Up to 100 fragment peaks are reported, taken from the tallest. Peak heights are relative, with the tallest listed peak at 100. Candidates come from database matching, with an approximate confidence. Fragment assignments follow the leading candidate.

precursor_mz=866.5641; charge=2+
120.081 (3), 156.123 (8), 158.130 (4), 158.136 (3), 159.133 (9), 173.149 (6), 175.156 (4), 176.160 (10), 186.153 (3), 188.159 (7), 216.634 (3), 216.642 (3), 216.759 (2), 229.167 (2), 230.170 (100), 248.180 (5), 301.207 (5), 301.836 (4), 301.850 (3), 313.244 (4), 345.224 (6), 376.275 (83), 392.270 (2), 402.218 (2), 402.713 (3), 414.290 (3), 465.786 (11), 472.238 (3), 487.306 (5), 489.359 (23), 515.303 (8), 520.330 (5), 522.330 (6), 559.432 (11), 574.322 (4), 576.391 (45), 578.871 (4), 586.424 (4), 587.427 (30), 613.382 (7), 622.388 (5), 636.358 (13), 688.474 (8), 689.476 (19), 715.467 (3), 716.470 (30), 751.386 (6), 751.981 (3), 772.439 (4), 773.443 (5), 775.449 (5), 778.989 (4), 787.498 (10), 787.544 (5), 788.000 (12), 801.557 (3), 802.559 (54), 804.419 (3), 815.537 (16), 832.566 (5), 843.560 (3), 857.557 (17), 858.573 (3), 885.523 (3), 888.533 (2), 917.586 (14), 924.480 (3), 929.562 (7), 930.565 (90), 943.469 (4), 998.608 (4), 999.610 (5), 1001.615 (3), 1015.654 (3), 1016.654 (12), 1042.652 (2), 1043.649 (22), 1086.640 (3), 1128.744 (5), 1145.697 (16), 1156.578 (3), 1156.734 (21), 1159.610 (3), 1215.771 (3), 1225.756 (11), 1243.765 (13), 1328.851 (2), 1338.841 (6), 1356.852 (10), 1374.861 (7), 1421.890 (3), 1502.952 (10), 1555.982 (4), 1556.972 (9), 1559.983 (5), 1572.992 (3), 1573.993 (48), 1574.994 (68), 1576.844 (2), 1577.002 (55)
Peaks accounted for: y1 +K[+229.1629] = 376.275; y2 +L = 489.359; y3 +S = 576.391; y4 +L = 689.476; y5 +L = 802.559; y6 +D = 917.586; y7 +V = 1016.654; y8 +E = 1145.697; b1 +[+229.1629]-K[+229.1629] = 587.427; b2 +E = 716.470; b3 +V = 815.537; b4 +D = 930.565; b4^2 = 465.786; b5 +L = 1043.649; b5^2 = 522.330; b6 +L = 1156.734; b6^2 = 578.871; b7 +S = 1243.765; b7^2 = 622.388; b8 +L = 1356.852; b7-H2O = 1225.756; b7-H2O^2 = 613.382; b8-H2O = 1338.841; a1 = 559.432; a2 = 688.474; a3 = 787.544; a5 = 1015.654; a6 = 1128.744; a7 = 1215.771; a8 = 1328.851; precursor-H2O^2 = 857.557; intact tag = 230.170
Best match: [+229.1629]-K[+229.1629]EVDLLSLK[+229.1629]
Posterior probability: 0.99
Modified residues: a TMT 6/10/11-plex tag on the N-terminus, a TMT 6/10/11-plex tag on K1 and a TMT 6/10/11-plex tag on K9
Molecular formula: C71[13C]12H145N14[15N]3O21
Precursor mass error: +1.3 ppm
Backbone bonds with an ion: 8 of 8
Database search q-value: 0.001
Source protein: Hemocyanin type 1 (A0A7R6RYX0)
Observed mass: 1731.114 Da

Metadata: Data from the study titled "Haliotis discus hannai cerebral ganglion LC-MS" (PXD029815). The sample was taken from Haliotis discus hannai. The study asks why abalone movement behaviour differs between day and night. Cerebral ganglia of Haliotis discus hannai were collected at midnight (group D) and noon (group L) and compared by TMT quantitative proteomics; the labelled peptide mix was fractionated into 10 fractions, each run once. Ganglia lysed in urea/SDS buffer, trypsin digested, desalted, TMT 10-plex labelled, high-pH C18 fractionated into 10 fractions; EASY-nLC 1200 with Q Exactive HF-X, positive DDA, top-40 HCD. The sample: run type: fraction series; material: cerebral ganglion; time of day: 00:00 (group D) and 12:00 (group L) mixed in TMT set. The sample was digested using trypsin. Ions fragmented via HCD.